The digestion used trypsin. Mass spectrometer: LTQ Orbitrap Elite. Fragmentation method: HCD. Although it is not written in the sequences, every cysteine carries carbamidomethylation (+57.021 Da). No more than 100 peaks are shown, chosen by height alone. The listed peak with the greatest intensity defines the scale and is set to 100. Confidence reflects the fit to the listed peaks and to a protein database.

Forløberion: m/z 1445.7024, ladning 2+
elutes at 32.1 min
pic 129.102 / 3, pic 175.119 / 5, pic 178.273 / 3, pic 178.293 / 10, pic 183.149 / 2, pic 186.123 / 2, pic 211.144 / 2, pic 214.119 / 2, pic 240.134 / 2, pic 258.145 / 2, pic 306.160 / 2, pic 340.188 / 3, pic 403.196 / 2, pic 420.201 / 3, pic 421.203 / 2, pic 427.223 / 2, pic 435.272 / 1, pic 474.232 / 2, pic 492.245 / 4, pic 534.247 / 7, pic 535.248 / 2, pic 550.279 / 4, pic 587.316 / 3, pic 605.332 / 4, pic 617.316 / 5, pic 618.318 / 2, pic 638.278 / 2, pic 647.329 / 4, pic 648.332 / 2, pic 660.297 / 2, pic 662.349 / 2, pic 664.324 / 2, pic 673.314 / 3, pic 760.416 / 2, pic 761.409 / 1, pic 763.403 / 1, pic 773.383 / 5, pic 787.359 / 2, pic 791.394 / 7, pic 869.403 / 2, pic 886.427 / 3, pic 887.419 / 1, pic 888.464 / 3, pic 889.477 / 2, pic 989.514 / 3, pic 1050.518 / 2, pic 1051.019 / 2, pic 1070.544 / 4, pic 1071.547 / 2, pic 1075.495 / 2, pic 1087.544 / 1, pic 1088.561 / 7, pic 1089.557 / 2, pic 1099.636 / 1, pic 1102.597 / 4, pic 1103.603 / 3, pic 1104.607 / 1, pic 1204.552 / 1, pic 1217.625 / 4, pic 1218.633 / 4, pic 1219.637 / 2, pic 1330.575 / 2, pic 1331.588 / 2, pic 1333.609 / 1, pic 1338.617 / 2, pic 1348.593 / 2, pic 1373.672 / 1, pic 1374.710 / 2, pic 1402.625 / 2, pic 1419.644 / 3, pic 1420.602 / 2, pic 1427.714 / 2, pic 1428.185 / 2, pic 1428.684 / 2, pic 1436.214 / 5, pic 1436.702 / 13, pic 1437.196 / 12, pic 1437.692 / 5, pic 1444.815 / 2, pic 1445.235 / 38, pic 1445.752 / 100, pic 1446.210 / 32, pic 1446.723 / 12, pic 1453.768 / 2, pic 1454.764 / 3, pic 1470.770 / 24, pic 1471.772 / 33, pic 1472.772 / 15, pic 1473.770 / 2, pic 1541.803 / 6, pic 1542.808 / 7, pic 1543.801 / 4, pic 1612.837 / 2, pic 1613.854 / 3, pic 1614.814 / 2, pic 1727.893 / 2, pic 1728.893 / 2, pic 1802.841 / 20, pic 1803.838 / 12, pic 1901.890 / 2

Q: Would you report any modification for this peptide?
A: No, nothing to report.

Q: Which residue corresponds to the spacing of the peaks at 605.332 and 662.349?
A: The separation is 57.017, consistent with glycine (G) at residue mass 57.021.

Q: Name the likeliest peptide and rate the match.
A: EKYAIGEPTVPSTLAEEFTYNPFMR (very high)

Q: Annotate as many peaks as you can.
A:
y1 175.119
y2 306.160
y4 550.279
y5 664.324
y8 1075.495
y9 1204.552
y10 1333.609
y15 1802.841
y16 1901.890
y18^2 1050.518
b2 258.145
b4 492.245
b5 605.332
b6 662.349
b7 791.394
b10 1088.561
b13 1373.672
b2-H2O 240.134
b3-H2O 403.196
b4-H2O 474.232
b5-H2O 587.316
b7-H2O 773.383
b10-H2O 1070.544
a7 763.403
precursor-H2O^2 1436.702
y18^2 13C 1051.019
b10-H2O 13C 1071.547
b10 13C 1089.557
precursor-H2O^2 13C 1437.196
precursor-H2O^2 13C2 1437.692
y15 13C 1803.838

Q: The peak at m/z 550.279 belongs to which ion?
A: The peak at m/z 550.279 is assigned to y4, which represents the last 4 residues (PFMR), charge 1+.

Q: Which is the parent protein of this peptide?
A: Hydroxyacylglutathione hydrolase, mitochondrial (Hagh, Q99KB8), residues 251 to 275.

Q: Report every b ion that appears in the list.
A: b2, b4, b5, b6, b7, b10 and b13.

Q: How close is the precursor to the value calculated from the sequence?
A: theoretical_mz=1445.7020; error=+0.3 ppm.